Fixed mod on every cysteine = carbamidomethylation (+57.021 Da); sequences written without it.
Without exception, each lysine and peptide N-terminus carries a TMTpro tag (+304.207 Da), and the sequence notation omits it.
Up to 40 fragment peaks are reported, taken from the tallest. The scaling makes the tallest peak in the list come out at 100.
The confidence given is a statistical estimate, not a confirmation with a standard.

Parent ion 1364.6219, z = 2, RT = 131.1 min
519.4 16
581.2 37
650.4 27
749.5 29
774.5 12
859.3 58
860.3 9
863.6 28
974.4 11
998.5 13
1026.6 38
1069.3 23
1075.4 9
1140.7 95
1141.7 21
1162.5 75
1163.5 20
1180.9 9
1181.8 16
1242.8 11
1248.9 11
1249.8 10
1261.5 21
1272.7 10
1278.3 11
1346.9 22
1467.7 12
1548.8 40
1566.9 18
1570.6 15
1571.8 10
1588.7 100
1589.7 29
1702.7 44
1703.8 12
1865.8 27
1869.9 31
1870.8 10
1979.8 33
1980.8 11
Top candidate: TIMVNYNPETVSTDYDMCDR
Assignment confidence: 99%
Next best: none close
PTMs: only the fixed ones
Calculated mass: 2727.2151 Da
Precursor error: +5.2 ppm
Share of listed intensity explained: 87%
Bond coverage: 12 of 19
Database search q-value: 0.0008
Source protein: Multifunctional protein CAD (CAD, P27708)
Protein positions: 969-988
Organism: Homo sapiens
Matched peaks: {"b2": 519.4, "y4": 581.2, "b3": 650.4, "b4": 749.5, "y6": 859.3, "y6 iso1": 860.3, "b5": 863.6, "y7": 974.4, "a6": 998.5, "b6": 1026.6, "y8": 1075.4, "b7": 1140.7, "b7 iso1": 1141.7, "y9": 1162.5, "y9 iso1": 1163.5, "y10": 1261.5, "b10": 1467.7, "b11-18": 1548.8, "b11": 1566.9, "y13-18": 1570.6, "y13-18 iso1": 1571.8, "y13": 1588.7, "y13 iso1": 1589.7, "y14": 1702.7, "y14 iso1": 1703.8, "y15": 1865.8, "b14": 1869.9, "b14 iso1": 1870.8, "y16": 1979.8, "y16 iso1": 1980.8}

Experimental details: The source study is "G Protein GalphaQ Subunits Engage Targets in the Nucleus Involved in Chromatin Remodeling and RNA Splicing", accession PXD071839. The origin of the sample is Homo sapiens. Sample conditions: strain: HEK293A; material: cells; extract: streptavidin pulldown of biotinylated proteins; multiplexed conditions: Galphaq(Q209L)-TurboID, Galphaq(wild type)-TurboID, TurboID-CaaX control. The peptides come from proteins digested with trypsin. The mass spectrometer used was Orbitrap Fusion, with CID as the fragmentation method. Low-resolution MS/MS; allow 0.5 m/z on fragment masses.